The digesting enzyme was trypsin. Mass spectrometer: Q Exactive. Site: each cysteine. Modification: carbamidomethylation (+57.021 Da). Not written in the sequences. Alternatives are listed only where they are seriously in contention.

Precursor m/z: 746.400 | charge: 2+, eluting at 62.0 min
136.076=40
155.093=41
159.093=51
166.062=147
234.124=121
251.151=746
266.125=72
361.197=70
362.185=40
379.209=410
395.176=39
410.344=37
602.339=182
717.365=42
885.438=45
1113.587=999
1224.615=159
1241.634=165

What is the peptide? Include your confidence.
{"IHQPWLDLQWR": 0.99}

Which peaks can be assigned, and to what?
y2+ +WR (361.197) | y4+ +LQ (602.339) | y5+ +D (717.365) | y8+ +PWL (1113.587) | y9+ +Q (1241.634) | b2+ +IH (251.151) | b3+ +Q (379.209) | y9-NH3+ (1224.615) | b3-NH3+ (362.185) | int(HQ) (266.125) | W immonium (159.093)

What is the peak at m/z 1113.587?
The identity of the m/z 1113.587 peak is y8+: the last 8 residues (PWLDLQWR), charge 1+.

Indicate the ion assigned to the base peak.
The m/z 1113.587 peak is y8+, meaning the last 8 residues (PWLDLQWR), charge 1+.

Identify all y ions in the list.
y2, y4, y5, y8 and y9.

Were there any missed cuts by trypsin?
Missed cleavages: none.